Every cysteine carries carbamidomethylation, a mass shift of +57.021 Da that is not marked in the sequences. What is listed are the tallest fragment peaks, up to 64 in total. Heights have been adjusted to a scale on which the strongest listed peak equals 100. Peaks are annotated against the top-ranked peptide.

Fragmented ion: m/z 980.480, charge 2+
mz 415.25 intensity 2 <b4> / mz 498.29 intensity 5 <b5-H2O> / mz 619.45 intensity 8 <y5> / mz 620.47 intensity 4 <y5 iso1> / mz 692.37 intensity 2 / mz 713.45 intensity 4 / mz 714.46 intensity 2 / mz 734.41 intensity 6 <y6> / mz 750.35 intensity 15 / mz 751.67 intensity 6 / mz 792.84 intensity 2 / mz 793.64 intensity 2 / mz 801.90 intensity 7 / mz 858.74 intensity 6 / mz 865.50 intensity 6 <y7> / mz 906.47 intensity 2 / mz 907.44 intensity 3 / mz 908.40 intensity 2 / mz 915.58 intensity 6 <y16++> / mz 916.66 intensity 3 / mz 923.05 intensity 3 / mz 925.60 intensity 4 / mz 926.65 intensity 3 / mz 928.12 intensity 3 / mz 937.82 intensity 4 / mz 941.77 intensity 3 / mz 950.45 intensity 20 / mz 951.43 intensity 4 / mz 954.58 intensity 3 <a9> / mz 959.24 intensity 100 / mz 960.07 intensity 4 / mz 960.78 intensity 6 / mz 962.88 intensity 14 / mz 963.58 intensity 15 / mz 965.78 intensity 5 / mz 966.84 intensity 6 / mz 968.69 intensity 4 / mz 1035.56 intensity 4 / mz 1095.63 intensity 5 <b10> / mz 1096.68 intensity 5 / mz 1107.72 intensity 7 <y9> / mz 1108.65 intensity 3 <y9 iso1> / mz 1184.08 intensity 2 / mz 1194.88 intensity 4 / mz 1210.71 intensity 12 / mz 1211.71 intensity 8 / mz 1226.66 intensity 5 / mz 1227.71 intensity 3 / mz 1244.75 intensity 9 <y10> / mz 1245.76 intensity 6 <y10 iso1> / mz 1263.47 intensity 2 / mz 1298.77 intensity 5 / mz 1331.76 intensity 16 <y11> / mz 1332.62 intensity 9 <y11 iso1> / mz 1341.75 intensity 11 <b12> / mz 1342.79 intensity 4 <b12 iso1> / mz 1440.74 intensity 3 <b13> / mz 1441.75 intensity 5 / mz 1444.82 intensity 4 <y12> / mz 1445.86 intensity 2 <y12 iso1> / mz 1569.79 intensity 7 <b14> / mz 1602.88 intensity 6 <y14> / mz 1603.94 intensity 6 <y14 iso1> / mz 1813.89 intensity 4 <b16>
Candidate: [Carbamyl]-SNLGTLSHELMDVEMLK, 0.80; something else, 0.20

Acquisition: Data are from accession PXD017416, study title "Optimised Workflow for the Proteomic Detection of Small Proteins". Biological source: Bacillus subtilis subsp. subtilis str. 168. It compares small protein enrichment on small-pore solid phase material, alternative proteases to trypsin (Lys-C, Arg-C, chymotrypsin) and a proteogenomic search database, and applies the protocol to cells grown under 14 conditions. Conditions of this sample: strain: 168 trp+; material: cells; extract: Lys-C digest; method: LTQ Orbitrap Elite, CID. The enzyme used for digestion was trypsin. Fragmentation: CID. Fragment tolerance: 0.5 m/z.